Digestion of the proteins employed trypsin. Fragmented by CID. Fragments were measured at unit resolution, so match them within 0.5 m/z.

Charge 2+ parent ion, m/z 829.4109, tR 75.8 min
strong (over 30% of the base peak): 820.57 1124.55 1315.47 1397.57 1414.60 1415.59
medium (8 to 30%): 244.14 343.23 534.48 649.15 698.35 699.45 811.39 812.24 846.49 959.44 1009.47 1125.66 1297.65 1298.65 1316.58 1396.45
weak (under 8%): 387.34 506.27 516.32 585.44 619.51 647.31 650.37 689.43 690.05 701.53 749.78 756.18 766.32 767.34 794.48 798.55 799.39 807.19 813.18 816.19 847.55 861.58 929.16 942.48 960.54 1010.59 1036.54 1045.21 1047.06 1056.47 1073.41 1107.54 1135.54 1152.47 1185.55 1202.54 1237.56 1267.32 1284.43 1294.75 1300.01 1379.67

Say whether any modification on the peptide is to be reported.
No, there is none to report.

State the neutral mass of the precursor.
In daltons, 1656.807, from (m/z − 1.00728) × 2.

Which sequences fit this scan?
FDTGLDYFNEIVPK (confidence 99%)

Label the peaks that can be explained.
244.14 y2
343.23 y3
506.27 a5
516.32 b5-H2O
585.44 y5
619.51 y10^2
649.15 b6
698.35 y12^2
699.45 y6
812.24 b7
813.18 b7 iso1
820.57 parent-H2O^2
846.49 y7
847.55 y7 iso1
959.44 b8
960.54 b8 iso1
1009.47 y8
1010.59 y8 iso1
1056.47 b9-NH3
1073.41 b9
1107.54 y9-NH3
1124.55 y9
1125.66 y9 iso1
1185.55 b10-NH3
1202.54 b10
1237.56 y10
1294.75 y11
1297.65 b11-H2O
1298.65 b11-H2O iso1
1315.47 b11
1316.58 b11 iso1
1397.57 b12-NH3
1414.60 b12
1415.59 b12 iso1

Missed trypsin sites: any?
No site was missed.

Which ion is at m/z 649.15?
The peak at m/z 649.15 is assigned to b6, which represents the first 6 residues (FDTGLD), charge 1+.

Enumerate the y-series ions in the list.
y2, y3, y5, y6, y7, y8, y9, y10, y11 and y12.